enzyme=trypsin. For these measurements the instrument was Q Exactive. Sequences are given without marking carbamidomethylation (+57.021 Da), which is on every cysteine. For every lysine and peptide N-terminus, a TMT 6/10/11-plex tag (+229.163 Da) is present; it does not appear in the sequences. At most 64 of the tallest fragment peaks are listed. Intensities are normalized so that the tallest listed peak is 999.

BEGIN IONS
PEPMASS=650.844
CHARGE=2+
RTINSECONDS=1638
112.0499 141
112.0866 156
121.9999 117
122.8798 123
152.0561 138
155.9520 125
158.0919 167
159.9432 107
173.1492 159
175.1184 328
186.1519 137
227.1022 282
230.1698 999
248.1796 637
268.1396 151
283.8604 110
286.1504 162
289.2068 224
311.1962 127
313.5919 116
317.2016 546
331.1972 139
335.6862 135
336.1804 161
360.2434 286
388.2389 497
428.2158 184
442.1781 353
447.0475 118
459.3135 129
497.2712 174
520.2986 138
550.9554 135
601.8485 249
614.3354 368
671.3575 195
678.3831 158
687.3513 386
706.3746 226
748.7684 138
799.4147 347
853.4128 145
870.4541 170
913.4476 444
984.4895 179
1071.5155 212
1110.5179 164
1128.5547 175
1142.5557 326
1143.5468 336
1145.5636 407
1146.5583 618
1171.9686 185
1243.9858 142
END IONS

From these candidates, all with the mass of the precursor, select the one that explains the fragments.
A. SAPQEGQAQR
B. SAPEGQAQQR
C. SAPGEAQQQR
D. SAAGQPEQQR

B

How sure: 0.99
Interpreted peaks: 112.0866 immonium R-NH3, 158.0919 y1-NH3, 175.1184 y1, 230.1698 tag ion, 286.1504 y2-NH3, 289.2068 a1, 317.2016 b1, 360.2434 a2, 388.2389 b2, 614.3354 b4, 671.3575 b5, 687.3513 y6, 799.4147 b6, 853.4128 b7-NH3, 870.4541 b7, 913.4476 y8, 984.4895 y9